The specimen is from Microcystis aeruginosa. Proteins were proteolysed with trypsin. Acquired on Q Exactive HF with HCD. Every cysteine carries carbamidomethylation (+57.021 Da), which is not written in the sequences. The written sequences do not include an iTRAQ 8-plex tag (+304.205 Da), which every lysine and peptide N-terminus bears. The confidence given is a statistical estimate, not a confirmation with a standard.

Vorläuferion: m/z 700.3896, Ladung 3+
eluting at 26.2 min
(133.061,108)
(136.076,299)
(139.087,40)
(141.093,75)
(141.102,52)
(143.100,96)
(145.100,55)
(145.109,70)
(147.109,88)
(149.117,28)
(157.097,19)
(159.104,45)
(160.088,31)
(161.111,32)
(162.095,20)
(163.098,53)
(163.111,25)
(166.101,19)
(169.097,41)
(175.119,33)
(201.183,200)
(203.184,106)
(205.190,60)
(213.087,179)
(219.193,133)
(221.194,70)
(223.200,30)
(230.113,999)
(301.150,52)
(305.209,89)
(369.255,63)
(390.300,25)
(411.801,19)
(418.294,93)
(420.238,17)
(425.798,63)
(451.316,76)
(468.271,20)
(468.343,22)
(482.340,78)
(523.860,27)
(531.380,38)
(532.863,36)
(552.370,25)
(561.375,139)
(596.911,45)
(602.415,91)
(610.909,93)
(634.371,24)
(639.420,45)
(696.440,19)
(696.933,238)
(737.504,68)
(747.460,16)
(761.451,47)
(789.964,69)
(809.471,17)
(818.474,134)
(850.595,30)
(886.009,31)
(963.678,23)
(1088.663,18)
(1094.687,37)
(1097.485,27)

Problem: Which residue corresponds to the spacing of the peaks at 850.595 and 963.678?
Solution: Measured gap 113.083 versus residue mass 113.084: a match to leucine or isoleucine (L/I).

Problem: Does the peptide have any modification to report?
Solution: No modification to report.

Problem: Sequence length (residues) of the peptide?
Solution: Peptide length = 15 residues.

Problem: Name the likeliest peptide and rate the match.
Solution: KLLTGVGDEGGYAPN (prob. 0.99)

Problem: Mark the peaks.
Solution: {"y1": 133.061, "Imm-Y": 136.076, "int AP-CO": 141.102, "int GV": 157.097, "int AP": 169.097, "y2-NH3": 213.087, "y2": 230.113, "y3": 301.150, "cleaved tag": 305.209, "b1²⁺": 369.255, "b2²⁺": 425.798, "b3²⁺": 482.340, "b4-H2O²⁺": 523.860, "b4²⁺": 532.863, "b5-H2O²⁺": 552.370, "b5²⁺": 561.375, "b6²⁺": 610.909, "b7²⁺": 639.420, "b8²⁺": 696.933, "b1": 737.504, "b9²⁺": 761.451, "b10²⁺": 789.964, "b11-H2O²⁺": 809.471, "b11²⁺": 818.474, "b2": 850.595, "b3": 963.678}

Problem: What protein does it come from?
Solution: Enolase (eno, B0JMP6), residues 202 to 216.

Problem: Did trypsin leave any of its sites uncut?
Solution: Missed cleavages: 1; C-terminal to K1.